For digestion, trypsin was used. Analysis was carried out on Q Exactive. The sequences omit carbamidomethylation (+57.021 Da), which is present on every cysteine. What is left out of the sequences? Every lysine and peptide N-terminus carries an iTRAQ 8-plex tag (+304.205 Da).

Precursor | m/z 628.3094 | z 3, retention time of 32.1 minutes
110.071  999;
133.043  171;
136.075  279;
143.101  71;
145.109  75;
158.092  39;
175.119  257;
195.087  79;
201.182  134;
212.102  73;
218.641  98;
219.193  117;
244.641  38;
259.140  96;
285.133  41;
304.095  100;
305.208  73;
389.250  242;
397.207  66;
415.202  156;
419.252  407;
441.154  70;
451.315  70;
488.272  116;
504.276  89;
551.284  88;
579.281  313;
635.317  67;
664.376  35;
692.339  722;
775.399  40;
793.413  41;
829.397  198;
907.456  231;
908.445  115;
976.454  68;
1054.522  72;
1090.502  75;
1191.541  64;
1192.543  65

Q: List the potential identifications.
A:
- NCLTNFHGMDLTR (prob. 0.99)

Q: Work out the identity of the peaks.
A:
mz,ion
110.071,imm(H)
133.043,imm(C(cam))
158.092,y1-NH3
175.119,y1
195.087,int(HG)
259.140,y2-NH3
285.133,int(FH)
304.095,int(GMD)
389.250,y3
415.202,y7(2+)
419.252,b1
441.154,int(HGMD)
504.276,y4
551.284,a2
579.281,b2
635.317,y5
664.376,a3
692.339,y6
775.399,b4-H2O
793.413,b4
829.397,y7
907.456,b5
976.454,y8
1054.522,b6
1090.502,y9
1191.541,y10
1192.543,y10 isotope

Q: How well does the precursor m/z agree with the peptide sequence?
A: Theoretical m/z = 628.3117, thus error = -3.6 ppm.

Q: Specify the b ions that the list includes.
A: b1, b2, b4, b5 and b6.

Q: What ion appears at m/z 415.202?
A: Peak m/z 415.202 -> y7(2+): the last 7 residues (HGMDLTR), charge 2+.

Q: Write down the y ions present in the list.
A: y1, y3, y4, y5, y6, y7, y8, y9 and y10.